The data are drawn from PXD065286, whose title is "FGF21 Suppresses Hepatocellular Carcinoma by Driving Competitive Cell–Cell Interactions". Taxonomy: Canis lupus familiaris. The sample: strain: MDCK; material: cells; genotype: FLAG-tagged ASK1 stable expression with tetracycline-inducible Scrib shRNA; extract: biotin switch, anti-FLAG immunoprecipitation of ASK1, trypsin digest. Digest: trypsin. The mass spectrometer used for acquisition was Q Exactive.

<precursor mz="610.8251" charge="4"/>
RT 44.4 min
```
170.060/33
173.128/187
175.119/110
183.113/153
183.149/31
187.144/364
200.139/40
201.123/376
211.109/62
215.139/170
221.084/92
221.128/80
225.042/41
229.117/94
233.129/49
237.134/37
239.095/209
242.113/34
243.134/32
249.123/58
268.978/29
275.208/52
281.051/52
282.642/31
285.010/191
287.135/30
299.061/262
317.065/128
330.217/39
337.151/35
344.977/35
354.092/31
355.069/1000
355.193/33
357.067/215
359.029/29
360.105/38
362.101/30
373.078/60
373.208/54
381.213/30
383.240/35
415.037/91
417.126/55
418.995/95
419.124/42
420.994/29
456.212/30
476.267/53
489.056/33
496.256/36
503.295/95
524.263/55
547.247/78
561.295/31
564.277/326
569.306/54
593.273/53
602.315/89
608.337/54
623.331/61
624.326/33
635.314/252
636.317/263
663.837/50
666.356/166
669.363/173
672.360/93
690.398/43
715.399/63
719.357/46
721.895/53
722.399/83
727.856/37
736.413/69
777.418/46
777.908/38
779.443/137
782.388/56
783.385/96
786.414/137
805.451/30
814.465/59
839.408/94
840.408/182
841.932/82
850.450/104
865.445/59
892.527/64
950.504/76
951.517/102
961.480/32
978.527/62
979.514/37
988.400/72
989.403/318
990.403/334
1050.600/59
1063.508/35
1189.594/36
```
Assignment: WSGPLSLQEVEERPQHALHVK 90%
Modifications: none; Calculated mass: 2439.2659 Da; Precursor neutral mass: 2439.271 Da; Order taken from the database: W1-L5, S6-L7, E11-L18, H19-K21
Peak assignments: 786.414 [y13^2]; 850.450 [y14^2]; 672.360 [y11^2]; 722.399 [y12^2 M+1]; 841.932 [y14-NH3^2]; 950.504 [y16^2]; 721.895 [y12^2]; 777.418 [y13-H2O^2]; 777.908 [y13-NH3^2]; 383.240 [y3]